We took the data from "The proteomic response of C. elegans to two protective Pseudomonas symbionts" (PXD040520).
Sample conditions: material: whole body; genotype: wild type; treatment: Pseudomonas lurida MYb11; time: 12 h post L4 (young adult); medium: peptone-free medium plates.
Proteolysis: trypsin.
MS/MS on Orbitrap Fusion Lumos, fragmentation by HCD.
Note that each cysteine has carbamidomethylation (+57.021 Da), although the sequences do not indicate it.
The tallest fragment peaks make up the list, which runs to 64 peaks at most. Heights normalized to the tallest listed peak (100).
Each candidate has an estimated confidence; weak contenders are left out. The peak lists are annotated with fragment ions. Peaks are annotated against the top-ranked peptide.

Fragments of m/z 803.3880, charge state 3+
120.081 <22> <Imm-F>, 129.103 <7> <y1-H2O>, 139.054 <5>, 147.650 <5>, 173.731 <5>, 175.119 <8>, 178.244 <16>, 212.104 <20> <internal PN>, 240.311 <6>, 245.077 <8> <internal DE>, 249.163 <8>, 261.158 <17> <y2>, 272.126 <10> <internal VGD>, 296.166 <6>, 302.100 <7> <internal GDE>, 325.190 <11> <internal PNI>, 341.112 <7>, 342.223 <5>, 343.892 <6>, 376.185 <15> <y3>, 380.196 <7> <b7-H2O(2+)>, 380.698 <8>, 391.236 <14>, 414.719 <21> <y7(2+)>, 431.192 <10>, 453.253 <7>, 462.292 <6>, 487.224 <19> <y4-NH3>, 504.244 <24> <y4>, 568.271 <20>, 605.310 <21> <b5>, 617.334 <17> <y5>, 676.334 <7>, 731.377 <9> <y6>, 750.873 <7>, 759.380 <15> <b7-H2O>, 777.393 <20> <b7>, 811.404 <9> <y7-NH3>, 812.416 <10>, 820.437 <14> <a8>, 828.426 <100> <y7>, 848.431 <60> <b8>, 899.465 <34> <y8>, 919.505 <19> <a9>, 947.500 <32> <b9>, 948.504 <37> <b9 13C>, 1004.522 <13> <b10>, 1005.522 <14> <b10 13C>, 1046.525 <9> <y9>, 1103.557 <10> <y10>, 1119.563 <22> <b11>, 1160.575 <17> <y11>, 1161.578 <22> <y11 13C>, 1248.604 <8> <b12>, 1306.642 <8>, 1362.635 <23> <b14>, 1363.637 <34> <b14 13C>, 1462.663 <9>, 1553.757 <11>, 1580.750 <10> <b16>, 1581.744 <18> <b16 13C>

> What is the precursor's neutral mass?
2407.142 Da, which is the difference m/z − 1.00728 multiplied by 3.

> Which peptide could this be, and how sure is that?
RYGLDATAVGDEGGFAPNIQDNK
Match confidence: firm

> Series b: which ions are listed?
b5, b7, b8, b9, b10, b11, b12, b14 and b16.

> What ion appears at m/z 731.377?
The annotation at m/z 731.377 is y6, which stands for the last 6 residues (NIQDNK), charge 1+.

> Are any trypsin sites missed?
Total missed: 1 (after R1).

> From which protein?
Enolase (enol-1, Q27527), residues 199 to 221.